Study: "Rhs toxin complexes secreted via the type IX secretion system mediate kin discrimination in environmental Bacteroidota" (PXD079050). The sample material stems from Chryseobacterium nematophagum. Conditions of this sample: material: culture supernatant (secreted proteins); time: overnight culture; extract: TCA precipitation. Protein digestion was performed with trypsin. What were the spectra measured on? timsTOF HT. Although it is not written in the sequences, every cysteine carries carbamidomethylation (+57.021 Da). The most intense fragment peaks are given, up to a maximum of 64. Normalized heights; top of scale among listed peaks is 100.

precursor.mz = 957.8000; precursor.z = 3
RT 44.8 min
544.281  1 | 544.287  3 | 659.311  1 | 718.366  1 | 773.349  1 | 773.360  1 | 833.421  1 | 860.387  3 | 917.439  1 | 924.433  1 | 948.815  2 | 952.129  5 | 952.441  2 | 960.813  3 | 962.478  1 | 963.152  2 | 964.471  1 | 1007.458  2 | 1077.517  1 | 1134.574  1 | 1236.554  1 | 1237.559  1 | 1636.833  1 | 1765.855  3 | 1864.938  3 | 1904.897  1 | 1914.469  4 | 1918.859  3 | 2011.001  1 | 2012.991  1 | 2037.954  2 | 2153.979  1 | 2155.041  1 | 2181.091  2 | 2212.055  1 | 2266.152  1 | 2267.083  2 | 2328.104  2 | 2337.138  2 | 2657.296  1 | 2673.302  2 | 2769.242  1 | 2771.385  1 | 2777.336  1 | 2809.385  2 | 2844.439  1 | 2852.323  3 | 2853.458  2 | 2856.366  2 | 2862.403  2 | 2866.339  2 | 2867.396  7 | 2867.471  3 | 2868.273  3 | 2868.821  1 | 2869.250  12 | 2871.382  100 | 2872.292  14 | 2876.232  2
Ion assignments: y5 544.281, y6 +D 659.311, y7 +N 773.349, y8 +S 860.387, y9 +F 1007.458, y21 2337.138, b8 833.421, b11 +GPF 1134.574, b15 1636.833, b16 +E 1765.855, b17 +V 1864.938, b21 2328.104, precursor-NH3+++ 952.129, precursor 2871.382
Shortlist:
  VGYNTAINGPFNKM[+15.9949]IEVFSNDPANSR [strong, 90%]
Modifications: oxidation on M14
Formula: C125H191N35O41S
Matched intensity: 55%
Cleavages seen: 10 of 25
Observed mass: 2870.378 Da
Stretches of unproven order: V1-T5, A6-N8, G9-F11, N12-I15, P22-R26